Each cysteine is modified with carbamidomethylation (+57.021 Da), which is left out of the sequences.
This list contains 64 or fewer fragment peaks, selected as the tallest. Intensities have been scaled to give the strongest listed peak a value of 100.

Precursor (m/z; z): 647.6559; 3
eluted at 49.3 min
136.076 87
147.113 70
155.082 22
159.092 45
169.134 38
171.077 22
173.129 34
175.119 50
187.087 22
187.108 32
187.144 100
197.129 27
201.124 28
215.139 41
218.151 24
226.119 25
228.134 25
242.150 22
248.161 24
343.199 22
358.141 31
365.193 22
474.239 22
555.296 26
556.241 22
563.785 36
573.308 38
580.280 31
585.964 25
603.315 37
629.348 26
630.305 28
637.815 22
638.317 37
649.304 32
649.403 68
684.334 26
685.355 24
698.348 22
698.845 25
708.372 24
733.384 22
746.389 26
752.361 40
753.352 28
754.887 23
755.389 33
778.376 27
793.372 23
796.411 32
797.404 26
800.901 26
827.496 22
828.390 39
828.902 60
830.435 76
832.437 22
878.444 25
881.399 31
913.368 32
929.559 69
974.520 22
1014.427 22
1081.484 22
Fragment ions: 147.113 [y1 +K], 218.151 [y2 +A], 580.280 [y5 +TCT], 752.361 [y7 +TA], 881.399 [y8 +E], 698.348 [y13²⁺], 754.887 [y14²⁺ +L], 474.239 [b8²⁺], 201.124 [y2-NH3], 159.092 [imm(W)], 698.845 [y13²⁺+i], 755.389 [y14²⁺+i]
Match: VWM[Oxidation]LTGDKLETATCTAK (very strong, 99%)
Precursor error: +3.9 ppm | Explained intensity: 18% | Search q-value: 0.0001 | Precursor neutral mass: 1939.946 Da | Order not shown by the fragments: V1-M3, T5-K8, T11-A12, T13-T15

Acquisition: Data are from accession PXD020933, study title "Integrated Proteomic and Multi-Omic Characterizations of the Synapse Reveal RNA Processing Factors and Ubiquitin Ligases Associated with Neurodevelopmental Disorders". The study's record names Homo sapiens and Mus musculus. Proteolysis was carried out with trypsin. The instrument in this experiment was Q Exactive; ions were fragmented by HCD.